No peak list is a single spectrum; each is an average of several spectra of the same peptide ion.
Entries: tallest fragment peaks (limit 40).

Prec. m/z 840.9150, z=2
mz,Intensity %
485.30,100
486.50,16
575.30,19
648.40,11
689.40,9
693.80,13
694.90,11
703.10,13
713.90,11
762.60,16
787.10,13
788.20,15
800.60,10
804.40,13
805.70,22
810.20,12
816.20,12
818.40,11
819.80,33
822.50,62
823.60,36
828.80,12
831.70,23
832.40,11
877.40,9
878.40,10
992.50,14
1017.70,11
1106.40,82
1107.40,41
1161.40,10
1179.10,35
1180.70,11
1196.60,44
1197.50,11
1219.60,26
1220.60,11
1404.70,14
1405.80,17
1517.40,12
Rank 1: IYGQINDDNYPIQK
Chance of being right: 99%
Modifications: none | Calculated mass: 1679.8155 Da | From protein: Asparagine--tRNA ligase, mitochondrial (slm5, Q9P6I0) | Species: Schizosaccharomyces pombe | Stretches of unproven order: I1-Y2, G3-Q4, P11-K14
Annotation:
y4	485.30
y9	1106.40
b10	1196.60
y9 isotope	1107.40
y10	1219.60
b5	575.30
y6	762.60
y8	992.50
y12	1404.70
y12-H2O++	693.80
b7	804.40
y12++	703.10
y5	648.40
b10 isotope	1197.50
y10 isotope	1220.60
b6	689.40
y7	877.40

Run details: Biological source: Schizosaccharomyces pombe. Fragmentation by CID. Fragments were measured at unit resolution, so match them within 0.5 m/z.